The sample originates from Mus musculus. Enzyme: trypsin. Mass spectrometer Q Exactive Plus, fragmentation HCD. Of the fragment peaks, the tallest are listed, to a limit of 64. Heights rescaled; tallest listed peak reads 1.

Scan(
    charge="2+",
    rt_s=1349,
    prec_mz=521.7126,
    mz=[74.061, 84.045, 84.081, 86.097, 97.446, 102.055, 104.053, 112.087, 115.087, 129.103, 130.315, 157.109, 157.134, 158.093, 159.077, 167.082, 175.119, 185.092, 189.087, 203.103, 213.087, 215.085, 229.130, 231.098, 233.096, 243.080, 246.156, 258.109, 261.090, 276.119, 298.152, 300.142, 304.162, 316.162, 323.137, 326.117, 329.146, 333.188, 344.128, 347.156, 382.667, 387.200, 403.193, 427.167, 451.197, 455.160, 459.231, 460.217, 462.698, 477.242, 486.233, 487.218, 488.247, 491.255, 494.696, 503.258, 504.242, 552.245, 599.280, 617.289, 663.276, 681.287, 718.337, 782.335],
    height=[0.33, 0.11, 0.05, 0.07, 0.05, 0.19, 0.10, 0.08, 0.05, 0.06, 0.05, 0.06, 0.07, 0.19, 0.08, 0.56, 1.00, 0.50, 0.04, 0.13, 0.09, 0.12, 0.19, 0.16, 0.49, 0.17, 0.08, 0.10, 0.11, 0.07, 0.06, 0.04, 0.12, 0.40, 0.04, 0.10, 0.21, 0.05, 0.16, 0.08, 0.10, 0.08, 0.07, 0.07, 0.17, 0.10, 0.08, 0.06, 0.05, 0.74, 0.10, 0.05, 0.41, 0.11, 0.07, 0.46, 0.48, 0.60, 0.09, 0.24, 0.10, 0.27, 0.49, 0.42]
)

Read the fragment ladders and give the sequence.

The 2+ precursor at m/z 521.7126 corresponds to a neutral mass of 1041.411 Da.

y ladder as read from the C-terminus, with water plus a proton (19.018) as the base:
y1 175.119: +156.101 = R
y2 304.162: +129.043 = E
y3 451.197: +147.035 = M(+15.99)
y4 552.245: +101.048 = T
y5 681.287: +129.042 = E
y6 782.335: +101.048 = T
Step from the final y ion to the whole peptide (MH+): 260.08 = a gap that may be E + M (this step gives no order)

Result: [260.08]TETM[Oxidation]ER, incomplete where a mass is shown.

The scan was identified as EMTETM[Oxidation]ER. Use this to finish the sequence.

260.08: EM, 260.083 by calculation
The peptide's calculated mass is 1041.411 Da.

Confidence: 99%
Matched peaks: 74.061 -> T immonium, 84.045 -> E-H2O immonium, 102.055 -> a_1, 104.053 -> M immonium, 112.087 -> R-NH3 immonium, 157.109 -> y_1-H2O, 158.093 -> y_1-NH3, 175.119 -> y_1, 233.096 -> a_2, 243.080 -> b_2-H2O, 261.090 -> b_2, 304.162 -> y_2, 344.128 -> b_3-H2O, 382.667 -> y_6-H2O 2+, 387.200 -> y_3-CH4SO, 451.197 -> y_3, 488.247 -> y_4-CH4SO, 552.245 -> y_4, 617.289 -> y_5-CH4SO, 663.276 -> y_5-H2O, 681.287 -> y_5, 718.337 -> y_6-CH4SO, 782.335 -> y_6